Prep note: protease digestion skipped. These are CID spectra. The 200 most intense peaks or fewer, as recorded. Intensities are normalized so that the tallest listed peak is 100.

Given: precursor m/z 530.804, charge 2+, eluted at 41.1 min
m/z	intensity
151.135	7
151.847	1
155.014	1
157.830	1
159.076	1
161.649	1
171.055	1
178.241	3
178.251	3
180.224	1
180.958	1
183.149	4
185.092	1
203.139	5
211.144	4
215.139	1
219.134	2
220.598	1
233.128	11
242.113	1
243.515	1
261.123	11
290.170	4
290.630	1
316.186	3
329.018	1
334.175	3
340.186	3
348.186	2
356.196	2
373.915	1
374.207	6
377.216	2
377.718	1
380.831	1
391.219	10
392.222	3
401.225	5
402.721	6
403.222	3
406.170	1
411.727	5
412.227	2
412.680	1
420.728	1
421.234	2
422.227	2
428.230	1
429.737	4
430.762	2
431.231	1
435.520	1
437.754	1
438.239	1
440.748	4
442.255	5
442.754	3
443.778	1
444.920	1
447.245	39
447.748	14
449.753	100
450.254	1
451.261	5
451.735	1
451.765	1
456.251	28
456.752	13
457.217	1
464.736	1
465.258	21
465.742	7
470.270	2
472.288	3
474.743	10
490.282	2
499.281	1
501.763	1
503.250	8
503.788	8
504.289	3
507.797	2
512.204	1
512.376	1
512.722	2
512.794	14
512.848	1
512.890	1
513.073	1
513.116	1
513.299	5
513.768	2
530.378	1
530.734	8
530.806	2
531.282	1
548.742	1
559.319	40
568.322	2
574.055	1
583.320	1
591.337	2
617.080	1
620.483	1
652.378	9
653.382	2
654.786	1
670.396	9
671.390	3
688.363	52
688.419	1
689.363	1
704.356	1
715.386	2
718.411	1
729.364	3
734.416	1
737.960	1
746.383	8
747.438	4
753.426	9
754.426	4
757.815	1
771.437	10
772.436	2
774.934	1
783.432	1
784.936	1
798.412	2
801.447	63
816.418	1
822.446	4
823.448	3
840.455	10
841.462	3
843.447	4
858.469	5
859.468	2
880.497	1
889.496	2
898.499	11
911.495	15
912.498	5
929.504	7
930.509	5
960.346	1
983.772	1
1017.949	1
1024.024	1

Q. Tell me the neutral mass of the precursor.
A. 1059.593 Da; that is (m/z − 1.00728) times 2.

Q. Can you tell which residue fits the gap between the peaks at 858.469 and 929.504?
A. Between the peaks lies a gap of 71.035, matching alanine (A), for which the residue mass is 71.037.

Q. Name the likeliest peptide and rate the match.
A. EAIRTVTSAL (99%)

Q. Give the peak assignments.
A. 203.139 is y2+ | 290.170 is y3+ | 377.216 is b7-H2O++ | 377.718 is b7-H2O++ isotope | 391.219 is y4+ | 392.222 is y4+ isotope | 420.728 is b8-H2O++ | 429.737 is b8++ | 430.762 is y8++ | 456.251 is b9-H2O++ | 456.752 is b9-H2O++ isotope | 465.258 is b9++ | 470.270 is b4+ | 490.282 is y5+ | 530.806 is parent++ | 591.337 is y6+ | 652.378 is b6-H2O+ | 653.382 is b6-H2O+ isotope | 670.396 is b6+ | 747.438 is y7+ | 753.426 is b7-H2O+ | 754.426 is b7-H2O+ isotope | 771.437 is b7+ | 772.436 is b7+ isotope | 840.455 is b8-H2O+ | 841.462 is b8-H2O+ isotope | 858.469 is b8+ | 859.468 is b8+ isotope | 911.495 is b9-H2O+ | 912.498 is b9-H2O+ isotope | 929.504 is b9+ | 930.509 is b9+ isotope
Apparently also in the isolation window: YPLESRPSL/2 at m/z 531.28, with 219.134 is y2+ | 261.123 is b2+ | 316.186 is y3+ | 374.207 is b3+ | 472.288 is y4+ | 503.250 is b4+ | 559.319 is y5+ | 688.363 is y6+ | 746.383 is b6+ | 801.447 is y7+ | 898.499 is y8+